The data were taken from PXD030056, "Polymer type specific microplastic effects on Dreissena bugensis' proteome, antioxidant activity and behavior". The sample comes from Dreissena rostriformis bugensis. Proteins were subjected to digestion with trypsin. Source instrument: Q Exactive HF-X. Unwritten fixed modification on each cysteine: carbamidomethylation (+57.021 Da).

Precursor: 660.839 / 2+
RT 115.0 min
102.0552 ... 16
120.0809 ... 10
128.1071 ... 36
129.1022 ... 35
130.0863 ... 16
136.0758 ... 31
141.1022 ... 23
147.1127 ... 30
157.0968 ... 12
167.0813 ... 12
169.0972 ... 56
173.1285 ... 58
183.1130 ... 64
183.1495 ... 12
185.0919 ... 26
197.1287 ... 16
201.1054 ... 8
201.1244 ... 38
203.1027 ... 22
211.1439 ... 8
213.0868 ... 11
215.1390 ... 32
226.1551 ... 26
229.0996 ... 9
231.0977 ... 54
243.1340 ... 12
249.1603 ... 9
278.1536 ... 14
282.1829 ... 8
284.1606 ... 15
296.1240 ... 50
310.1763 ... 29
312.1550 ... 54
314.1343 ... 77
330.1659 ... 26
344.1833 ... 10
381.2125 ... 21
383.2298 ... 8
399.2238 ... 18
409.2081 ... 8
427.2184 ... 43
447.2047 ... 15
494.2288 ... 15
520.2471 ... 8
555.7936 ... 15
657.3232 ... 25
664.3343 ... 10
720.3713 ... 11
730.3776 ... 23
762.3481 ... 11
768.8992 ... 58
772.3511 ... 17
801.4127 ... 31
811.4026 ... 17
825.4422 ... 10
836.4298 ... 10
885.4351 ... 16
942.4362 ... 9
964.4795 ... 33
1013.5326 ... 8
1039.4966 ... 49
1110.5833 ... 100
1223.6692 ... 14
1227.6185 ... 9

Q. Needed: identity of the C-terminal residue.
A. Residue: lysine (K).

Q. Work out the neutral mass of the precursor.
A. That works out to 1319.663 Da: (m/z − 1.00728) × 2.

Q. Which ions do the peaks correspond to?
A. 147.1127 -> y1, 278.1536 -> y2, 494.2288 -> y4, 664.3343 -> y6, 811.4026 -> y7, 942.4362 -> y8, 1039.4966 -> y9, 520.2471 -> y9 2+, 169.0972 -> b2, 282.1829 -> b3, 129.1022 -> y1-H2O, 130.0863 -> y1-NH3, 141.1022 -> a2, 120.0809 -> immonium F

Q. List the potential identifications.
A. APLPMFAVTDMK
Probability correct: 0.99
Other contenders: none in contention

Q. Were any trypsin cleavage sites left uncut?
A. None were missed.

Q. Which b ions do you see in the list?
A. b2 and b3.

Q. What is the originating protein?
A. alpha-mannosidase (DPMN_035724, A0A9D4M9P2, Dreissena polymorpha), residues 1172 to 1183.

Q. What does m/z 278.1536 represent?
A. The identity of the m/z 278.1536 peak is y2: the last 2 residues (MK), charge 1+.